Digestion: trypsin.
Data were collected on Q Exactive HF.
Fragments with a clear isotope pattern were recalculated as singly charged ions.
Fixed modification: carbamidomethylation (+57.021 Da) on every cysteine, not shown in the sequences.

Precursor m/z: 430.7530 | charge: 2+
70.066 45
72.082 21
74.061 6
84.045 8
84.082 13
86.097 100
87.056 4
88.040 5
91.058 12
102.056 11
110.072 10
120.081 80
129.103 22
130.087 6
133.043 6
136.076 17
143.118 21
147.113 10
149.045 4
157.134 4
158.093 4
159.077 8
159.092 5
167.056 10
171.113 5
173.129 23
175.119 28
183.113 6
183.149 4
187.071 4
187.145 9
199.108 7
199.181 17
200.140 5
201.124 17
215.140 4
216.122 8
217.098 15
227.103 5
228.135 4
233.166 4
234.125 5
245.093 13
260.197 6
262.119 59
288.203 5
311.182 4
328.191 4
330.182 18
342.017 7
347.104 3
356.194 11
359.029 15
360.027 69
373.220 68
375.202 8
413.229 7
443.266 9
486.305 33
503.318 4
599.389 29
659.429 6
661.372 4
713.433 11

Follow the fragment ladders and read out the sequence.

With a charge of 2+, the precursor at m/z 430.7530 amounts to 859.491 Da as a neutral molecule.

y series, C-terminal residue first, counted from water plus a proton (19.018):
y1 175.119: +156.101 = R
y3 373.220: +198.101 = possibly P + T (order not shown)
y4 486.305: +113.085 = L/I
y5 599.389: +113.084 = L/I
y6 713.433: +114.044 = N
From the last y ion to the whole peptide (MH+): 147.07 = F

b series read N-terminus first; origin at a proton (1.007):
b2 262.119: +261.112 = possibly F + N (order not shown)
b3 375.202: +113.083 = L/I

Result: FNLL<198.101>R, incomplete where a mass is shown. Mass does not tell L from I, so L stands for either.

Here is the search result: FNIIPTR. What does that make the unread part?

- PT: calculated 198.100, observed 198.101
The whole peptide comes to 859.492 Da, against 859.491 measured.

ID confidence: 95%
Fragment ions:
70.07  imm(P)
74.06  imm(T)
86.10  imm(L/I)
87.06  imm(N)
120.08  imm(F)
158.09  y1-NH3+
171.11  int PT-CO
175.12  y1+
199.11  int PT
200.14  int NI-CO
228.14  int NI
234.13  a2+
245.09  b2-NH3+
262.12  b2+
356.19  y3-NH3+
373.22  y3+
375.20  b3+
486.31  y4+
599.39  y5+
713.43  y6+